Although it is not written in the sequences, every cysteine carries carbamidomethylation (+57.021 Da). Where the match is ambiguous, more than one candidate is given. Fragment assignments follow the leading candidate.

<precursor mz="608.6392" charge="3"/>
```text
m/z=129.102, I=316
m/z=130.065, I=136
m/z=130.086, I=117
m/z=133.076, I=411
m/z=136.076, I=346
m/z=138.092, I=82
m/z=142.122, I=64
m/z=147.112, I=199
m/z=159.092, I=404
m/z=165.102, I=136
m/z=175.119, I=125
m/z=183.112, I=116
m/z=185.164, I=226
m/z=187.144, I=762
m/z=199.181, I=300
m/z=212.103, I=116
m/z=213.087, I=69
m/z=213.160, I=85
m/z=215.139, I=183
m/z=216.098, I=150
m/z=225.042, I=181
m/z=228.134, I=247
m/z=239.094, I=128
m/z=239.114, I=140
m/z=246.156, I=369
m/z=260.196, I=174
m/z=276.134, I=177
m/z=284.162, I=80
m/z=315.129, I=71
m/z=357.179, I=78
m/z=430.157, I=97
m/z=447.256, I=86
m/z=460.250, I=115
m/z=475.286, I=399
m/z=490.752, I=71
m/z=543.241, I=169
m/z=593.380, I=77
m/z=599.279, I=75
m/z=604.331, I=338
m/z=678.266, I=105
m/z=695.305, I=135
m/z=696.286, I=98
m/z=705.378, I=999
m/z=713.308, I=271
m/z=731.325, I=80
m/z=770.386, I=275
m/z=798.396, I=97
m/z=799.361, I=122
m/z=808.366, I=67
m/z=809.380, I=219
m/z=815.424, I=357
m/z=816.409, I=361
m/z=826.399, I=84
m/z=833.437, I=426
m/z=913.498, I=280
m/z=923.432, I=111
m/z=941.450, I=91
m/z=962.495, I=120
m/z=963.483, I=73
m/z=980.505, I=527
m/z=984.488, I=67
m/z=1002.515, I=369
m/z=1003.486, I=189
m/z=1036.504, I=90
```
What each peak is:
| m/z | ion |
|---|---|
| 147.112 | y1 +K |
| 260.196 | y2 +L |
| 475.286 | y4 +SQ |
| 604.331 | y5 +E |
| 705.378 | y6 +T |
| 833.437 | y7 +Q |
| 980.505 | y8 +F |
| 490.752 | y8^2 |
| 228.134 | b2 +LN |
| 357.179 | b3 +E |
| 543.241 | b5 +AD |
| 731.325 | b7 +ST |
| 129.102 | y1-18 |
| 130.086 | y1-17 |
| 815.424 | y7-18 |
| 816.409 | y7-17 |
| 962.495 | y8-18 |
| 963.483 | y8-17 |
| 713.308 | b7-18 |
| 826.399 | b8-18 |
| 315.129 | int. NEA |
| 430.157 | int. NEAD |
ID: LNEADSTIFQTESQLK
Chance of being right: 99%
Other contenders: none close
Modifications: none
Molecular formula: C78H126N20O30
Calculated mass: 1822.8949 Da
Error: +0.5 ppm
Matched intensity: 43%
Backbone bonds with an ion: 11 of 15
Organism: Flavobacterium johnsoniae

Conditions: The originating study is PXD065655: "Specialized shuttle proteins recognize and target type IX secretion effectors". Species: Flavobacterium johnsoniae. Recorded for this sample: strain: CJ1827 (streptomycin-resistant derivative of ATCC 17061); material: cell lysate; medium: Casitone Yeast Extract (CYE); extract: anti-GFP co-immunoprecipitation after DSSO cross-linking. Proteolysis: trypsin. MS used: Q Exactive Plus. Charge deconvolution was applied to those fragments whose charge was readable.